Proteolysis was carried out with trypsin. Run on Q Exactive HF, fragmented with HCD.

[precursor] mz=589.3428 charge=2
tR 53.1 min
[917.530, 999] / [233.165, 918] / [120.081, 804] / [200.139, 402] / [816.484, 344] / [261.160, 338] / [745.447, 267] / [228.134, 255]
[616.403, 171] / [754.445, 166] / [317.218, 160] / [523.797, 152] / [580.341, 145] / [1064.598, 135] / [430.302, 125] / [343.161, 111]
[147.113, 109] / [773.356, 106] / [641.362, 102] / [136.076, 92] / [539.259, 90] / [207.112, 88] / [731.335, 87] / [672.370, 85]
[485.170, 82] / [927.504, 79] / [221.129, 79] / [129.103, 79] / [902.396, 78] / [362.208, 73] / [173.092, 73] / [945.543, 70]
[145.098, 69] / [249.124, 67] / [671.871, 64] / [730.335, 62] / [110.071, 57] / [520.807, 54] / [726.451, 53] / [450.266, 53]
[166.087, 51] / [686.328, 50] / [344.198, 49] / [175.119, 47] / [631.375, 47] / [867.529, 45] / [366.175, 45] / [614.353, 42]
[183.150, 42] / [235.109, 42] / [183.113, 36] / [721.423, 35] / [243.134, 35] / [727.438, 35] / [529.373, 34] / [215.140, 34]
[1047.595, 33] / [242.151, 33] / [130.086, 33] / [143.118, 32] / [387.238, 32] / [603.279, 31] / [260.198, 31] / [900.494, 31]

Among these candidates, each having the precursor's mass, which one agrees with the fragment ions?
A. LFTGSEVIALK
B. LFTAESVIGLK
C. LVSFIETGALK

LFTAESVIGLK, candidate B. Compare the matched b and y ions: 7 for A, 12 for B and 3 for C.

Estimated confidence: confident
Peaks accounted for: y9+ = 917.530; a2+ = 233.165; immonium F = 120.081; y8+ = 816.484; b2+ = 261.160; y7+ = 745.447; y6+ = 616.403; y3+ = 317.218; y10-H2O++ = 523.797; precursor-H2O++ = 580.341; y10+ = 1064.598; y4+ = 430.302; y1+ = 147.113; FT-CO internal = 221.129; y1-H2O+ = 129.103; b3+ = 362.208; TA internal = 173.092; TA-CO internal = 145.098; FT internal = 249.124; y9-H2O++ = 450.266; b3-H2O+ = 344.198; y7-H2O+ = 727.438; y5+ = 529.373; y1-NH3+ = 130.086; y2+ = 260.198
Further peaks fit a co-eluting peptide: LREELLLESFSNYR, charge 3, m/z 590.31; its peaks: y1+ = 175.119; y4+ = 539.259; b5+ = 641.362; y5+ = 686.328; b6+ = 754.445; y6+ = 773.356; b7+ = 867.529; y7+ = 902.396